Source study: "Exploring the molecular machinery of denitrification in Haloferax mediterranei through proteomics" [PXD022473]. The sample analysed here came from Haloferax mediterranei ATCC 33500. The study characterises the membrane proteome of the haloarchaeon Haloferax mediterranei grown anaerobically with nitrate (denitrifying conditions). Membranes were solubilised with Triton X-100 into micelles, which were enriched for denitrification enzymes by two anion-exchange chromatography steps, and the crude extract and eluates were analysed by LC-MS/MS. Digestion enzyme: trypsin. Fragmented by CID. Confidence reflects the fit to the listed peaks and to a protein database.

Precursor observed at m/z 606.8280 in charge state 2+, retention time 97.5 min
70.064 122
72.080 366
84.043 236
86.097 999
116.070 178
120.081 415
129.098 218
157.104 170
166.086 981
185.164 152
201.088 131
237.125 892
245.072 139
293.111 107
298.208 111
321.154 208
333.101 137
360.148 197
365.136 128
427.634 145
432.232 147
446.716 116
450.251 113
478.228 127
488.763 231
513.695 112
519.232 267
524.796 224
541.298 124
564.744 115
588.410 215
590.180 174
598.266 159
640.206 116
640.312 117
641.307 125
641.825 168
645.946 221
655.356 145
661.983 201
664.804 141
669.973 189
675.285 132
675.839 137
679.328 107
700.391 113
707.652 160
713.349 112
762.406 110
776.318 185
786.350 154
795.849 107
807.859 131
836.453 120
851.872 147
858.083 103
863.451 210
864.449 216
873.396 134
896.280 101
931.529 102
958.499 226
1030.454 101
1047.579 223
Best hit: LALTTAEYLAF 99%
Modifications: none | Formula: C58H89N11O17 | Theoretical neutral mass: 1211.6438 Da | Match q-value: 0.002 | Organism: Haloferax mediterranei | Neutral mass: 1211.641 Da | Cleavage: one end was not made by the enzyme
Fragment annotation: 86.097 = L/I immonium; 166.086 = y1; 237.125 = y2; 120.081 = F immonium; 1047.579 = b10; 864.449 = b8 13C; 863.451 = b8; 700.391 = b7; 713.349 = y6; 298.208 = b3